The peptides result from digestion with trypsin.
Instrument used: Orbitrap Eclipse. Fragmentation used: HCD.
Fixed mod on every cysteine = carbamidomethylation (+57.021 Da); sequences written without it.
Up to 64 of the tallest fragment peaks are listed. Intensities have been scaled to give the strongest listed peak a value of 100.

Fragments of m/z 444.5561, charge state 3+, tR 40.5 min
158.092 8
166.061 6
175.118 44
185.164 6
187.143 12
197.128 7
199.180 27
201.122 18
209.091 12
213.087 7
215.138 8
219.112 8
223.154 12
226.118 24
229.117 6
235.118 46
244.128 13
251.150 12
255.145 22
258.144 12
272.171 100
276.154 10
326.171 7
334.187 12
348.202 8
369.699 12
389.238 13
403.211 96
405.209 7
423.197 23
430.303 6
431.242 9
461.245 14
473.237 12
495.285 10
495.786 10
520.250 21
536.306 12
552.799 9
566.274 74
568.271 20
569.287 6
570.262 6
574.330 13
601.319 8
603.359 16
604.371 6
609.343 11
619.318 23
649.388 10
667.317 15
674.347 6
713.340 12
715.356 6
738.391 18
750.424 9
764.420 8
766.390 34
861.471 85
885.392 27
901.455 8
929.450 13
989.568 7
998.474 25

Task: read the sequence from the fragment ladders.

The precursor ion at m/z 444.5561 carries charge 3+, so its neutral mass is 1330.646 Da.

y ladder (C-terminus first), start = water + proton (19.018):
y1 175.118: +156.100 = R
y2 272.171: +97.053 = P
y3 403.211: +131.040 = M
y4 566.274: +163.063 = Y
y5 713.340: +147.066 = F
y7 885.392: +172.052 = a gap, perhaps D + G
y8 998.474: +113.082 = L/I
Whole peptide (MH+) minus the last y ion: 333.18 = a gap, not read here

The b series goes from the N-terminus, and its starting value is a proton (1.007):
b2 197.128: +196.121 = a gap, perhaps P + V
b3 334.187: +137.059 = H
b? 619.318: +285.131 = a gap, perhaps E + R, or V + W
b? 766.390: +147.072 = F
b? 929.450: +163.060 = Y
Beyond the last b ion, up to the whole peptide (MH+, less water): 384.19 = a gap, not read here

What the steps support is (196.121 Da)HL(172.052 Da)FYMPR; they leave the rest open. L is written for L/I.

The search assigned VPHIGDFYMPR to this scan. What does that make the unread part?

196.121 Da is VP, whose residues add up to 196.121.
172.052 Da is GD, whose residues add up to 172.048.
The peptide's calculated mass is 1330.649 Da.

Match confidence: 0.99
Fragment assignments: y1-NH3 (158.092); y1 (175.118); b2 (197.128); internal HI-CO (223.154); internal PH (235.118); internal HI (251.150); y2-NH3 (255.145); y2 (272.171); b3 (334.187); internal PHI (348.202); y3 (403.211); internal HIGD (423.197); internal PHIGD (520.250); y4 (566.274); y9 2+ (568.271); b6 (619.318); internal PHIGDF (667.317); y5 (713.340); a7 (738.391); b7 (766.390); y7 (885.392); a8 (901.455); b8 (929.450); y8 (998.474)